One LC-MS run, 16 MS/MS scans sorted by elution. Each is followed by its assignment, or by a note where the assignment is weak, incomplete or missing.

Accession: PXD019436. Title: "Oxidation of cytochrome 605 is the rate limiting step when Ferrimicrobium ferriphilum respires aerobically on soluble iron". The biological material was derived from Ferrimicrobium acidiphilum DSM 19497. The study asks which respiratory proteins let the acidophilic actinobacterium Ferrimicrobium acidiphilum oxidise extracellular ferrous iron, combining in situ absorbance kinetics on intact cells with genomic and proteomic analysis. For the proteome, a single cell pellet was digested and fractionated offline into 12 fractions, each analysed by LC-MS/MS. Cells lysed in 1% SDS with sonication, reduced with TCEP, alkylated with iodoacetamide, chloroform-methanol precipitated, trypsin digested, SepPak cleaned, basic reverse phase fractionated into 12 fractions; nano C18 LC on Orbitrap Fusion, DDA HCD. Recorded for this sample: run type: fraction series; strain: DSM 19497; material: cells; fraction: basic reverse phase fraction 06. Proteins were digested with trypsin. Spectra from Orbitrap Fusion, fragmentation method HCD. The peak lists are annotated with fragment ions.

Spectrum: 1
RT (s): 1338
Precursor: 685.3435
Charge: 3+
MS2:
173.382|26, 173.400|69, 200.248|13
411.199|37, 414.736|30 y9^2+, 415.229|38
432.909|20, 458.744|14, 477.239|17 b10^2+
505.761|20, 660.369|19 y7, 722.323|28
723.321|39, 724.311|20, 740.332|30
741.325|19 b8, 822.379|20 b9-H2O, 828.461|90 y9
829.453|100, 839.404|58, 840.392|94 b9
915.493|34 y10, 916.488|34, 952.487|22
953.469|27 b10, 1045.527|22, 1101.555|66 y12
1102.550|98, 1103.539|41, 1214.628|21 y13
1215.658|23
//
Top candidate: HASASQ(deam)GTVIGESPAAGQSVAK
Est. probability: 70%
Next best: none in contention

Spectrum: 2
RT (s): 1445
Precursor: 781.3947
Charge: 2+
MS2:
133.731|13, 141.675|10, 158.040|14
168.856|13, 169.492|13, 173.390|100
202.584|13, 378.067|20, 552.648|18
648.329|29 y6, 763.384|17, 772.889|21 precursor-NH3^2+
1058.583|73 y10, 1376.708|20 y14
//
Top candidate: GQSSGSPSLISSTTPR
Est. probability: 60%
Next best: none in contention

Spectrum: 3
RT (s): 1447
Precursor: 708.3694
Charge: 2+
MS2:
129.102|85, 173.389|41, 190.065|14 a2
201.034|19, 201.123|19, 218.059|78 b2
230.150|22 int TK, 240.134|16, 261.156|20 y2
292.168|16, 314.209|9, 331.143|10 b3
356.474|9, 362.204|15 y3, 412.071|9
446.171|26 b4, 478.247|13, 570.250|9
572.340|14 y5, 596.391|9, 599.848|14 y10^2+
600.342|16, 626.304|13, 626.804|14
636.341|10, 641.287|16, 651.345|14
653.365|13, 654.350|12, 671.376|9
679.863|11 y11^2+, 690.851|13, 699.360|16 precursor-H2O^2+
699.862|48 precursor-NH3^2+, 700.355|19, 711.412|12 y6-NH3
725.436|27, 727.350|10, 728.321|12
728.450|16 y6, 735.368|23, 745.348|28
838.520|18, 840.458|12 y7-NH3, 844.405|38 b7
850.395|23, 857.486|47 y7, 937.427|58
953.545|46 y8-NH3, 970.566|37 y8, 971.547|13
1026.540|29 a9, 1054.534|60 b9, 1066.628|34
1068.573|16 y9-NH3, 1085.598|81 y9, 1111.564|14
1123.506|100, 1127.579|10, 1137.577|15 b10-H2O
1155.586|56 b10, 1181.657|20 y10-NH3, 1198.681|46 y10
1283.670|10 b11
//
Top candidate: GC(cam)LDIERPITKN
Est. probability: 99%
Next best: none in contention
Modified residues: carbamidomethylation on C2; Matched intensity: 52%; Cleavages seen: 10 of 11

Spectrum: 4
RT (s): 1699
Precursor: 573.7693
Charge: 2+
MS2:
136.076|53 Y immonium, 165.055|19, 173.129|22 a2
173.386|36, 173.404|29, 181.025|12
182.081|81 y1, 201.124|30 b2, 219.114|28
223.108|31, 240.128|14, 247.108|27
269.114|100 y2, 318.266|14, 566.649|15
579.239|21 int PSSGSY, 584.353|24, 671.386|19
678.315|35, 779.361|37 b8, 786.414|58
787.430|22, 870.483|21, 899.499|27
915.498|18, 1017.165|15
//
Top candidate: VTPSSGSYVSY
Est. probability: 85%
Next best: none in contention
Modified residues: none; Matched intensity: 43%; Cleavages seen: 4 of 10

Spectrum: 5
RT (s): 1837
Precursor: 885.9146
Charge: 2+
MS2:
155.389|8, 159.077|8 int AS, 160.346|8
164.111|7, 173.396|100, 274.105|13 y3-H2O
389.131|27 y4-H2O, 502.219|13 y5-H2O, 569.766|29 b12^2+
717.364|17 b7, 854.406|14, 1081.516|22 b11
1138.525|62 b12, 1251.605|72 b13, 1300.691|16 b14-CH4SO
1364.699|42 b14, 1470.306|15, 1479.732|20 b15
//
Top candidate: KAIM(ox)DAASGGYGLIDGTD
Est. probability: 90%
Next best: none in contention
Modified residues: oxidation on M4; Matched intensity: 69%; Cleavages seen: 6 of 17

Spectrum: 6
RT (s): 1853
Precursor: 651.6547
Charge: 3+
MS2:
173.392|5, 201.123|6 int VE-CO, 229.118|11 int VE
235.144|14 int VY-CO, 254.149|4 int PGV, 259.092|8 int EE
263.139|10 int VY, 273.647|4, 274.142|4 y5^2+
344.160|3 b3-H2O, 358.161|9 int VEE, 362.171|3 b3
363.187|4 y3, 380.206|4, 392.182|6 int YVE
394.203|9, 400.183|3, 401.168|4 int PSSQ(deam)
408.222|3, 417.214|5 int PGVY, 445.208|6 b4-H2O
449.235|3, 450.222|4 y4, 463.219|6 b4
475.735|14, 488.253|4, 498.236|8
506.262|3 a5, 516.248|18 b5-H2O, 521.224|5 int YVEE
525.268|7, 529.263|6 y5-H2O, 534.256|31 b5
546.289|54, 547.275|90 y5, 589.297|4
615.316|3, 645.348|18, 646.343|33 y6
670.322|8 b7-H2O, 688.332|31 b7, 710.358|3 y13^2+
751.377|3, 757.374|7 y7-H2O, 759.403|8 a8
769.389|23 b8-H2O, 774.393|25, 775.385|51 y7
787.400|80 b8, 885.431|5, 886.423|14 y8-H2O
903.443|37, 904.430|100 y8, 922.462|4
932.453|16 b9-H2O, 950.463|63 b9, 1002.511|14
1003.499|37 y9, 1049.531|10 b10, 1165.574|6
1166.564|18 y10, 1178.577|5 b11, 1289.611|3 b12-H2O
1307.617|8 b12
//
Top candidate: PTYTAPGVYVEEVPSSQ(deam)K
Est. probability: 98%
Next best: none in contention
Modified residues: deamidation on Q17; Matched intensity: 77%; Cleavages seen: 12 of 17

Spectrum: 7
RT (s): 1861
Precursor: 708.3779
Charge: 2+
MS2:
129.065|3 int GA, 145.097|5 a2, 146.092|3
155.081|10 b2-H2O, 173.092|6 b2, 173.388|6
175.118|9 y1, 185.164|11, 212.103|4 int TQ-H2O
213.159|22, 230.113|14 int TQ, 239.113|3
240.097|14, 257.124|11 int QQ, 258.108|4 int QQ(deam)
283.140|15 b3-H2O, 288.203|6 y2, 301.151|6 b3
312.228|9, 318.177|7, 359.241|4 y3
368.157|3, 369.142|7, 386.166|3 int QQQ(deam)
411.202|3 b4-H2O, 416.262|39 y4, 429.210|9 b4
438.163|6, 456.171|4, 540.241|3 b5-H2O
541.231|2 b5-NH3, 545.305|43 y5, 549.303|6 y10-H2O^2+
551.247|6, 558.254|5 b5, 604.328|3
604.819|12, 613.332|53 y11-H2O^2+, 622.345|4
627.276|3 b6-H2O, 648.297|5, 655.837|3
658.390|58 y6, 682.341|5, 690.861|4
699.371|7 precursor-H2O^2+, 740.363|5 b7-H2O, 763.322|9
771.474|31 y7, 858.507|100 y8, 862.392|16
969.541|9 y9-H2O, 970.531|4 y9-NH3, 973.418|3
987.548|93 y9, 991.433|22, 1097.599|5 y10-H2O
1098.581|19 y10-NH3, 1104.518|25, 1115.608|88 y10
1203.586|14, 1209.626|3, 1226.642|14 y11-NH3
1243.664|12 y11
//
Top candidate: ATQQQ(deam)SLLEGAIR
Est. probability: 99%
Next best: none in contention
Modified residues: deamidation on Q5; Matched intensity: 76%; Cleavages seen: 11 of 12

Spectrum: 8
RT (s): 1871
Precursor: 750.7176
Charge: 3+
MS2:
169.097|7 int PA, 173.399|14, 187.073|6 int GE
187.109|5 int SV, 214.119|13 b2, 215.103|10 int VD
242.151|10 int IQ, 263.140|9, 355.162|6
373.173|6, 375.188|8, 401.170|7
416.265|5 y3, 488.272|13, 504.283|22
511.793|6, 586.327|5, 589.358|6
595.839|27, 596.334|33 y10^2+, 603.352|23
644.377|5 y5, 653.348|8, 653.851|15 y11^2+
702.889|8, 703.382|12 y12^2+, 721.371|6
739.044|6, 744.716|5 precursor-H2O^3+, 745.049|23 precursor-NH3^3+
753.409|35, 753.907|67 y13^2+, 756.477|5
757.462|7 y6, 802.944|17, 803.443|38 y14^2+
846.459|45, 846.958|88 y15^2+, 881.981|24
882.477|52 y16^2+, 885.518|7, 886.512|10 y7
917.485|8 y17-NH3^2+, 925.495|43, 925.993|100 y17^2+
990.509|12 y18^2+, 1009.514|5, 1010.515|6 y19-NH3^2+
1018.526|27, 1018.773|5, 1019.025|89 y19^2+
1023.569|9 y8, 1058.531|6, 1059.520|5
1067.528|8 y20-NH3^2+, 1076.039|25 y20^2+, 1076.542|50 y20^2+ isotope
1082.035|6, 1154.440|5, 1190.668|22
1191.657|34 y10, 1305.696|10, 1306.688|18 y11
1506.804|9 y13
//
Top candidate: VNGESASVTVDPAHEIVQ(deam)IQR
Est. probability: 90%
Next best: VNGESASVTVDPAHEIVQIQ(deam)R (prob. 5%)
Modified residues: deamidation on Q18; Matched intensity: 63%; Cleavages seen: 16 of 20

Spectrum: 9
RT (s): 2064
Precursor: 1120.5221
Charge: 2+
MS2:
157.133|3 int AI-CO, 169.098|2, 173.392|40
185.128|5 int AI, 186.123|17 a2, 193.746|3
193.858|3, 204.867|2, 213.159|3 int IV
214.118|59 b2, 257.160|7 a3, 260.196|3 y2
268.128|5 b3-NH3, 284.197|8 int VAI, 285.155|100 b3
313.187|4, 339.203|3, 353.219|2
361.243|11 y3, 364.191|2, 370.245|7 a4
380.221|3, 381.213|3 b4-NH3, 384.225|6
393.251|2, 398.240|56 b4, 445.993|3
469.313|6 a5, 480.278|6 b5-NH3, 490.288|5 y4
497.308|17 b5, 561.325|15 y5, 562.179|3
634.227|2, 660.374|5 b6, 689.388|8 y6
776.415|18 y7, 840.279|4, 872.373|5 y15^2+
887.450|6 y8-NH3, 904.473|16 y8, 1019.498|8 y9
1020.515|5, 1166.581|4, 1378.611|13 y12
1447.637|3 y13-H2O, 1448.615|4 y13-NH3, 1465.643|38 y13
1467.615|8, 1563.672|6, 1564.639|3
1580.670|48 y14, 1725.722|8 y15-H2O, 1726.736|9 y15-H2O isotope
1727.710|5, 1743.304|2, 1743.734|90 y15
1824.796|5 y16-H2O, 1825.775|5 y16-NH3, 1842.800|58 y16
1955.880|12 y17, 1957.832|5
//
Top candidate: NVAIVYDSN(-nh3)DFDQSQAETLK
Est. probability: 75%
Next best: none in contention

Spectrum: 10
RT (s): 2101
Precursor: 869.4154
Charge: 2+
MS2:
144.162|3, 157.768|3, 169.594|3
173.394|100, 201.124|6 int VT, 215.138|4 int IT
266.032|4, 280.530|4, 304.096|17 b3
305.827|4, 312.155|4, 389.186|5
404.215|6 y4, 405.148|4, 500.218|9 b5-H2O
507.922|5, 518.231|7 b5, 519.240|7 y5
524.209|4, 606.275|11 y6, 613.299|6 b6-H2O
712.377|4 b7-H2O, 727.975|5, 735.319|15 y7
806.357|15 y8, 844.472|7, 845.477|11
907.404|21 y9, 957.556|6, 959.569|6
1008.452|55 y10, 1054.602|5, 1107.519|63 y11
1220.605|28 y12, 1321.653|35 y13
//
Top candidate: GMDITIVTTAESDAQ(deam)GK
Est. probability: 95%
Next best: none in contention
Modified residues: deamidation on Q15; Matched intensity: 63%; Cleavages seen: 11 of 16

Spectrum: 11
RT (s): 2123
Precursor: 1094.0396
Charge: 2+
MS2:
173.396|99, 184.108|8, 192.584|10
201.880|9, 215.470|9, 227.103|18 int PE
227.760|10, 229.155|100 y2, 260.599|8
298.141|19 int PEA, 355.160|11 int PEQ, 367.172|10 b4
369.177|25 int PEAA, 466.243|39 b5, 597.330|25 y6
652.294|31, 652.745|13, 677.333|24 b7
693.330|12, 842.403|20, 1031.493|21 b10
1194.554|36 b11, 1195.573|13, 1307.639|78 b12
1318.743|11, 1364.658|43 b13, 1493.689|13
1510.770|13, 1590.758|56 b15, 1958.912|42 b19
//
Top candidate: THGAVPNPEQYIGPEPEAAPL
Est. probability: 90%
Next best: none in contention
Modified residues: none; Matched intensity: 66%; Cleavages seen: 9 of 20

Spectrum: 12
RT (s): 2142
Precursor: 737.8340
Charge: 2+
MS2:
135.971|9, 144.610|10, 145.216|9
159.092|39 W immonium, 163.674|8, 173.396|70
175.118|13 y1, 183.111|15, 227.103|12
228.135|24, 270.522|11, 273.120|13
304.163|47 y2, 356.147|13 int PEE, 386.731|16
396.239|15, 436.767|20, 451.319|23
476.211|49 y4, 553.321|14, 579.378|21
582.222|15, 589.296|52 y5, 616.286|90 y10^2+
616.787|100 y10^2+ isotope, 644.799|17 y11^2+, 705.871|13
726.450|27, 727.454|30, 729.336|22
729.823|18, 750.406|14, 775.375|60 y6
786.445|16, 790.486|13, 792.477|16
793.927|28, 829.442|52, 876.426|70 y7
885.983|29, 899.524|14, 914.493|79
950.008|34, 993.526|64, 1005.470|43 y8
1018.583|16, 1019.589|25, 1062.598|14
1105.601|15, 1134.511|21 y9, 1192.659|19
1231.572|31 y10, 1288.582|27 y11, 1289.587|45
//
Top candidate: WGPEETWLGDER
Est. probability: 99%
Next best: none in contention
Modified residues: none; Matched intensity: 43%; Cleavages seen: 10 of 11

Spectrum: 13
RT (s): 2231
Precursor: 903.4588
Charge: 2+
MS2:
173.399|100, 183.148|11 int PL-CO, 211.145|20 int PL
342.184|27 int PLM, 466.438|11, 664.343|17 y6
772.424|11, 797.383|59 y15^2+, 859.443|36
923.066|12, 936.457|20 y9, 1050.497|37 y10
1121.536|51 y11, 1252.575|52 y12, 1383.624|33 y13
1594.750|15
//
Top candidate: LVPLMMANSNAASISMR
Est. probability: 90%
Next best: none in contention
Modified residues: none; Matched intensity: 64%; Cleavages seen: 7 of 16

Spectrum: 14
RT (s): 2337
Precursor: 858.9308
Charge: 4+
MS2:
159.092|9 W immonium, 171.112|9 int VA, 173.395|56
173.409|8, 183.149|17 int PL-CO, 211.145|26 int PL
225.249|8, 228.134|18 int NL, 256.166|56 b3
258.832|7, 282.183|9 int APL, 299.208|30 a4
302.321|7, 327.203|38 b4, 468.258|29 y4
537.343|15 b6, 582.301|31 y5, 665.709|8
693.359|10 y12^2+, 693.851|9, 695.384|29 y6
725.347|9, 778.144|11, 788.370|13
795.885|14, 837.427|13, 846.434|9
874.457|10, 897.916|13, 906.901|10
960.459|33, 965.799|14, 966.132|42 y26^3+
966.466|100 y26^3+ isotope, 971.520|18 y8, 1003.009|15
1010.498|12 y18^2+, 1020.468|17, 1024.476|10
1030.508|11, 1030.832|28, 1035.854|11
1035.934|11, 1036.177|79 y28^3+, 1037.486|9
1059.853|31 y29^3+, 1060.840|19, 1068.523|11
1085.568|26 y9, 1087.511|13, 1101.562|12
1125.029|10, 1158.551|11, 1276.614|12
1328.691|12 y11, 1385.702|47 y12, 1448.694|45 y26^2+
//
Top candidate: VGVAPLPTFSGHSYP(ox)GYSTIGGWNLYINPHSK
Est. probability: 35%
Next best: none in contention

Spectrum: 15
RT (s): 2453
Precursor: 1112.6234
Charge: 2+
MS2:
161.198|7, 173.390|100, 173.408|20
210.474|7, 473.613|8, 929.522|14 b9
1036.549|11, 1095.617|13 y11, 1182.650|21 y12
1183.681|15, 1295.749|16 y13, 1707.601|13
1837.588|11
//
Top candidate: VLMLSASNIISPATGRPITVPS
Est. probability: 60%
Next best: none in contention

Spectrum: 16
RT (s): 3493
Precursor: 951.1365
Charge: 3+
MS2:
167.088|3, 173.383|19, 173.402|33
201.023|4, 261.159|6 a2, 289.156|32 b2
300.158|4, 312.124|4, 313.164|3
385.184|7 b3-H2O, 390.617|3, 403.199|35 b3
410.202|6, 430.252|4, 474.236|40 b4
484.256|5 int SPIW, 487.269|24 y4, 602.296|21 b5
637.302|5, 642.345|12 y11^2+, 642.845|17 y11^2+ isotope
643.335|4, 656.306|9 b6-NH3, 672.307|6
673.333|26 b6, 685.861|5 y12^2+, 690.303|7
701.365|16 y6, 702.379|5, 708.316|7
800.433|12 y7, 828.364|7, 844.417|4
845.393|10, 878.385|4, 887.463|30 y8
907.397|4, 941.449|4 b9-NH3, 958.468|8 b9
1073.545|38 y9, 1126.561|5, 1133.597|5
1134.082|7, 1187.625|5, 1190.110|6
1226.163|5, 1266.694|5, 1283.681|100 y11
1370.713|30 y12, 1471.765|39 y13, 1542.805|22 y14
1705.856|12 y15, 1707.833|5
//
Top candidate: (fo)-FLNAQAGDLSTYATSPIWSVVDGPWK
Est. probability: 85%
Next best: none in contention
Modified residues: formylation on the N-terminus; Matched intensity: 74%; Cleavages seen: 16 of 25